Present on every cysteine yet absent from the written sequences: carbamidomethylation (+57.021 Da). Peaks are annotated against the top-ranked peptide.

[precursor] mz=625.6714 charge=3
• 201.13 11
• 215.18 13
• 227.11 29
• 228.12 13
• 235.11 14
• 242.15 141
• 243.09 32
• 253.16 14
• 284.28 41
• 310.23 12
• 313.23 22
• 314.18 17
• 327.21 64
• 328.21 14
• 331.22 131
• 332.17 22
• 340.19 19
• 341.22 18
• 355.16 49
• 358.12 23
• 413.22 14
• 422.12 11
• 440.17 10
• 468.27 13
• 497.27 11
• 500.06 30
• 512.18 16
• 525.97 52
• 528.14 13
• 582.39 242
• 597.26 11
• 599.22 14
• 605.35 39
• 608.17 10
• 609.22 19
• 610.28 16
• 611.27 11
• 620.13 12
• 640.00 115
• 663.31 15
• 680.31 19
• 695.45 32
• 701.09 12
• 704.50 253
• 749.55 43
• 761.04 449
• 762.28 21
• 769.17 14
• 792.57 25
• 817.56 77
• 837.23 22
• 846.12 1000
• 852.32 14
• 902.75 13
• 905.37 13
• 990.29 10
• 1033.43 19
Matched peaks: 331.22: y2 +RR; 525.97: y9 2+; 582.39: y10 2+ +L; 640.00: y11 2+ +D; 704.50: y12 2+ +E; 761.04: y13 2+ +L; 817.56: y14 2+ +L; 846.12: y15 2+ +G; 242.15: b3 +AIG; 355.16: b4 +L; 313.23: y2-H2O; 327.21: a4
Possible peptides:
- AIGLLEDLGAIEYADRR 0.99
Modifications: none; Molecular formula: C82H135N23O27; Calculated monoisotopic mass: 1873.9898 Da; Mass error: +1.4 ppm; Explained intensity: 76%; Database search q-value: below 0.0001; From protein: Uncharacterized ABC transporter ATP-binding protein YlmA (ylmA, O31723); Residues: 122-138; Precursor neutral mass: 1873.992 Da

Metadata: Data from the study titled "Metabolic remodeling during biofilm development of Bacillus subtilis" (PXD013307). Derived from Bacillus subtilis subsp. subtilis NCIB 3610 = ATCC 6051 = DSM 10. The sample: strain: NCIB 3610; material: pellicle biofilm cells; time: 28 h. Peptides were generated by digestion with trypsin. Precursor fragmentation: HCD. Fragment m/z values are accurate only to about 0.5.